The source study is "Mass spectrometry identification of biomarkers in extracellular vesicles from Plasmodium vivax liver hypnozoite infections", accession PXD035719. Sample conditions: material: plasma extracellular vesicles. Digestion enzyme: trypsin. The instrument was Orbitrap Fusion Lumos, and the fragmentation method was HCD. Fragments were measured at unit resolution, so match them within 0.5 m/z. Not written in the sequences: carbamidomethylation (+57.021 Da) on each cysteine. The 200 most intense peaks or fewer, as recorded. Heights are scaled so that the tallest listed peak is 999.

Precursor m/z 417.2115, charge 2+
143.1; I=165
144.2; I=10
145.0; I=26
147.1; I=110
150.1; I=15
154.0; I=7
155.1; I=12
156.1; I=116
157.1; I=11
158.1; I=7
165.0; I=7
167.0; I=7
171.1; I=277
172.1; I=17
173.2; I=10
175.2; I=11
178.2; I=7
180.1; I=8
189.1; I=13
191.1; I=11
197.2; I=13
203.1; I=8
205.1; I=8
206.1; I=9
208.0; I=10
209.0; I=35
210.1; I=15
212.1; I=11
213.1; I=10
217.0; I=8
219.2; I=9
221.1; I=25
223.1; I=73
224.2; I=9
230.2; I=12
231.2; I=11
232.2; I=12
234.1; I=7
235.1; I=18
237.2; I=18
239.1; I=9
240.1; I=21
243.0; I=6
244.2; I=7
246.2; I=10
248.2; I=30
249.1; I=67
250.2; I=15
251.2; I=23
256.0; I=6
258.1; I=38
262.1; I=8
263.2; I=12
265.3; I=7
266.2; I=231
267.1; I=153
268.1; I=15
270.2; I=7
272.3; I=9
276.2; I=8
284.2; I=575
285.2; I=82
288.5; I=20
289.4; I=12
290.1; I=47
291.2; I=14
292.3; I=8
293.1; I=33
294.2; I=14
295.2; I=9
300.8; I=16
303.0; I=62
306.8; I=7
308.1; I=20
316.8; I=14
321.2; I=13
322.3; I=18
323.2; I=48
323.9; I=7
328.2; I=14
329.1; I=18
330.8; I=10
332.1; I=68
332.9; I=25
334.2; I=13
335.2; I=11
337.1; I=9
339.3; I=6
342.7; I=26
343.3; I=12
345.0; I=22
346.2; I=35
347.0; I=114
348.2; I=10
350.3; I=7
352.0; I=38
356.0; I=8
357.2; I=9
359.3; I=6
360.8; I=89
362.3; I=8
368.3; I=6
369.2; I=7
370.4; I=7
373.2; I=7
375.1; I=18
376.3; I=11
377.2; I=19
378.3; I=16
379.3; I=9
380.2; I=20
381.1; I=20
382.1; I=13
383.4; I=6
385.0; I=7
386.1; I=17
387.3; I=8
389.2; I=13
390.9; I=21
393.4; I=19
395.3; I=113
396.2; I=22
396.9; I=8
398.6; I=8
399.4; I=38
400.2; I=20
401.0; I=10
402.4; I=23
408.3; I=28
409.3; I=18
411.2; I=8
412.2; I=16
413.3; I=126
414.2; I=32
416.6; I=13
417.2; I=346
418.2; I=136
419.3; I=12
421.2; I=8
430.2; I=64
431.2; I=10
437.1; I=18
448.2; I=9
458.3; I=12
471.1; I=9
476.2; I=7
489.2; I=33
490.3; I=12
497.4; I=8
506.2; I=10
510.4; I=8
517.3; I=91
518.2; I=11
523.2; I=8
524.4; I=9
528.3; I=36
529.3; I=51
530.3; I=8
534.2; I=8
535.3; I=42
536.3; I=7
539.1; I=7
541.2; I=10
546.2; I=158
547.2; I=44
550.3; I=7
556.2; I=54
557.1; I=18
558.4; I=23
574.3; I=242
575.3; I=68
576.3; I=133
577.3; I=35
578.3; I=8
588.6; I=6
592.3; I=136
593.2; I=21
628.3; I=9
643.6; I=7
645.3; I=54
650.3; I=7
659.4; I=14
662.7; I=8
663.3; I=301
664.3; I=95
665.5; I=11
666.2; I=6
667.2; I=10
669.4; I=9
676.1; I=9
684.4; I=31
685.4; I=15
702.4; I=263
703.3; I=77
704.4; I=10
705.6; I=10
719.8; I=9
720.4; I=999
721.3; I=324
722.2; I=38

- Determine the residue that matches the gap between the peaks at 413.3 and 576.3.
  They sit 163.0 apart, and that matches tyrosine (Y) (residue mass 163.1).

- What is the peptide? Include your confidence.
  LGSYEHK (99%)

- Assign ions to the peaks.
  147.1 [y1], 284.2 [y2], 413.3 [y3], 576.3 [y4], 663.3 [y5], 720.4 [y6], 360.8 [y6++], 171.1 [b2], 258.1 [b3], 266.2 [y2-H2O], 395.3 [y3-H2O], 645.3 [y5-H2O], 702.4 [y6-H2O], 240.1 [b3-H2O], 143.1 [a2], 414.2 [y3 13C], 577.3 [y4 13C], 664.3 [y5 13C], 721.3 [y6 13C]

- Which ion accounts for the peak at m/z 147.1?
  Identity of m/z 147.1: y1 - the last residue (K), charge 1+.

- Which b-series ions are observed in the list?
  b2 and b3.

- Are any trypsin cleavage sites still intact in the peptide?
  No site was missed.